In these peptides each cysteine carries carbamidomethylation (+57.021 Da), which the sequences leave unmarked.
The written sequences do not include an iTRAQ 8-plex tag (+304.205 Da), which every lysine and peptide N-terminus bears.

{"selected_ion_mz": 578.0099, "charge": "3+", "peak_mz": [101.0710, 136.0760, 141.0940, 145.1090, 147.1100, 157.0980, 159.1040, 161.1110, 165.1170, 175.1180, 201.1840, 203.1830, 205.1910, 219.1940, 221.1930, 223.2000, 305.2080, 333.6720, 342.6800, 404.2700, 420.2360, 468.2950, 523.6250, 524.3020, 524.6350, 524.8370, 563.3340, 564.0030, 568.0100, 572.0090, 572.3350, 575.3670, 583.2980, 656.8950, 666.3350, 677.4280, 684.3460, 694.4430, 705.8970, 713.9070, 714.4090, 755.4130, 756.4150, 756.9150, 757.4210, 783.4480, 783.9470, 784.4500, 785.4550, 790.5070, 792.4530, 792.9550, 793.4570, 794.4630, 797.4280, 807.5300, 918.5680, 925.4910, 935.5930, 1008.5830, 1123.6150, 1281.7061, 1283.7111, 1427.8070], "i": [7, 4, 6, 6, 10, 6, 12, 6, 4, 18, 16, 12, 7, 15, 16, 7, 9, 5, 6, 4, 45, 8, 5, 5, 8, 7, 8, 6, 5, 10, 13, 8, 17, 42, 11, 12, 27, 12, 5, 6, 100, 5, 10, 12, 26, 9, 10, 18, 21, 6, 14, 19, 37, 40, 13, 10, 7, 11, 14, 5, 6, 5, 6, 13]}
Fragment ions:
ion	m/z
immonium Q	101.0710
immonium Y	136.0760
y_1	175.1180
cleaved tag	305.2080
y_4++	404.2700
b_1	420.2360
y_5++	468.2950
y_6++	524.8370
parent-H2O+++	572.0090
parent-NH3+++	572.3350
y_7++	575.3670
b_2	583.2980
y_8++	656.8950
b_3-H2O	666.3350
y_3-NH3	677.4280
b_3	684.3460
y_3	694.4430
y_4-NH3	790.5070
b_4	797.4280
y_4	807.5300
y_5-NH3	918.5680
b_5	925.4910
y_5	935.5930
ID: DYTIQLSKR
Posterior probability: 99%
Could also be: nothing close
Modified residues: only the fixed ones
Molecular formula: C63[13C]14H130N20[15N]2O22
Calculated mass: 1731.0140 Da
Error: -3.6 ppm
Share of listed intensity explained: 37%
Species: Phaeodactylum tricornutum
Order taken from the database: S7-K8

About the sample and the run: Material from Phaeodactylum tricornutum was analysed. Peptides were produced with trypsin as the protease. Mass spectrometer used: LTQ Orbitrap Velos.